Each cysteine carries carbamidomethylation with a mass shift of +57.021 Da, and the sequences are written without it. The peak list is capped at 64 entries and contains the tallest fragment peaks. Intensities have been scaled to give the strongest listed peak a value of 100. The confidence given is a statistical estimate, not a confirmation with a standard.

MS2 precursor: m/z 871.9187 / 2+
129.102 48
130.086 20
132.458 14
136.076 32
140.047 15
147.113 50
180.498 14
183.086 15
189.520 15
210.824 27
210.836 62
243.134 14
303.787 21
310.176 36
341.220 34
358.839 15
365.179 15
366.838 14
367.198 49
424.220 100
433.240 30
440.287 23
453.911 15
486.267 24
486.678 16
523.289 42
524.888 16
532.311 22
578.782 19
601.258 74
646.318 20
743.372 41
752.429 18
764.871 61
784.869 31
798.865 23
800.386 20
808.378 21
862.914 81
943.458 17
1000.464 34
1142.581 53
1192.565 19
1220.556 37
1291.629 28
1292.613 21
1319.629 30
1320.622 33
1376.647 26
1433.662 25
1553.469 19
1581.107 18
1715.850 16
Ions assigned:
y(1)+: 147.113
y(2)+: 310.176
y(3)+: 367.198
y(4)+: 424.220
y(5)+: 523.289
y(7)+: 743.372
y(9)+: 943.458
y(11)+: 1142.581
y(14)++: 764.871
b(5)+: 601.258
b(7)+: 800.386
b(9)+: 1000.464
b(11)+: 1220.556
b(12)+: 1319.629
b(13)+: 1376.647
b(14)+: 1433.662
b(15)++: 798.865
y(1)-H2O+: 129.102
y(1)-NH3+: 130.086
a(11)+: 1192.565
a(12)+: 1291.629
parent-H2O++: 862.914
imm(Y): 136.076
b(12)+ isotope: 1320.622
Match: VDRDDKAAEGYVGGYK
Confidence: probable
PTMs: none
Error: -2.5 ppm
Bonds covered: 9 of 15
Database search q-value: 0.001

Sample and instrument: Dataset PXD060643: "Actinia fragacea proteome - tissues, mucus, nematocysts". Material from Actinia fragacea was analysed. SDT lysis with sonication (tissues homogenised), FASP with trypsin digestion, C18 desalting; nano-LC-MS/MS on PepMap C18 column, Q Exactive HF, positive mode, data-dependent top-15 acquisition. Sample conditions: extract: SDT buffer protein extract, trypsin digest. Peptides were generated by digestion with trypsin. Run on Q Exactive HF, fragmented with HCD.